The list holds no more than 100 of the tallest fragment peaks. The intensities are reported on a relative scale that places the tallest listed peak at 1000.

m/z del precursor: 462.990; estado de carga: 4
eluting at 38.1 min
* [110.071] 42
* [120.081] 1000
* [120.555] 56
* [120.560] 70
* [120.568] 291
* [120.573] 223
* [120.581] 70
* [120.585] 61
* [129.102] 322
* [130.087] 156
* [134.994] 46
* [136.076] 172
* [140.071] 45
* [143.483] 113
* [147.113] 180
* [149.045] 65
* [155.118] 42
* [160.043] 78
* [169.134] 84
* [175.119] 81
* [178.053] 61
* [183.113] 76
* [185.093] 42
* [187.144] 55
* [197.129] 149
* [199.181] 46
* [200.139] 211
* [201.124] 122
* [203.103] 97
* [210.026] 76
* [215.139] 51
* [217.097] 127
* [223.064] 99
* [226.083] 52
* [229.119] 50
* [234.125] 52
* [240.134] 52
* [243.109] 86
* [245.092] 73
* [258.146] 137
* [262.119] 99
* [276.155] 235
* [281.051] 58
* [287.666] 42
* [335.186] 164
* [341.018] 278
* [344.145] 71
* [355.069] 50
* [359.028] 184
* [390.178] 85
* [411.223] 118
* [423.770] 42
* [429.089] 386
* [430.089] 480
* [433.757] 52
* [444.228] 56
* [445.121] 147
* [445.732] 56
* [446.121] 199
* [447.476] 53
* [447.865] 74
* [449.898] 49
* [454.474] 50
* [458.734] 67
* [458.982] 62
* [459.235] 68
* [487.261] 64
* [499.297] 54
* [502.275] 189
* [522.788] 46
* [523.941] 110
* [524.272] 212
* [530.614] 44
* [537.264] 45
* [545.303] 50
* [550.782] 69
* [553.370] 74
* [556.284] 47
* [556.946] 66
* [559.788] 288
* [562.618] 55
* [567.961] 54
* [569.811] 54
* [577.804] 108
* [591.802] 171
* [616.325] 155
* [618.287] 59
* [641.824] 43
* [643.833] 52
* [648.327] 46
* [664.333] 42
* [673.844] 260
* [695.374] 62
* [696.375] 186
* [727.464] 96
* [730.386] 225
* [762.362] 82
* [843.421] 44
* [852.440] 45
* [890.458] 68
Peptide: FNQLDLDLKNKEDEK
ID confidence: firm
Mods: none
Matched intensity: 39%
Cleavages seen: 11 of 14
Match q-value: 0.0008
Protein match: Mitotic chromosome and X-chromosome-associated protein mix-1 (mix-1, Q09591)
Species: Caenorhabditis elegans
Neutral mass: 1847.931 Da
Order taken from the database: N10-D13
Ions assigned: {"imm. F": 120.081, "y1-H2O": 129.102, "y1-NH3": 130.087, "y1": 147.113, "a2": 234.125, "b2-NH3": 245.092, "y2-H2O": 258.146, "b2": 262.119, "y2": 276.155, "y8+++": 335.186, "DLD internal": 344.145, "b3": 390.178, "y10+++": 411.223, "y7++": 445.732, "parent-NH3++++": 458.734, "parent-NH3++++ iso1": 458.982, "parent-NH3++++ iso2": 459.235, "y12+++": 487.261, "y8++": 502.275, "y9-H2O++": 550.782, "y9++": 559.788, "y14+++": 567.961, "y10++": 616.325, "b5": 618.287, "y11++": 673.844, "y12++": 730.386, "y6": 762.362, "y7": 890.458}

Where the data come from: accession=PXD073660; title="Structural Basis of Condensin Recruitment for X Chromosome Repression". Taxonomy: Caenorhabditis elegans. The sample: treatment: BS3 cross-linking; dose: 0.5 mM BS3; extract: in-gel trypsin digest of cross-linked bands. Proteins were subjected to digestion with trypsin. Data were collected on Orbitrap Ascend.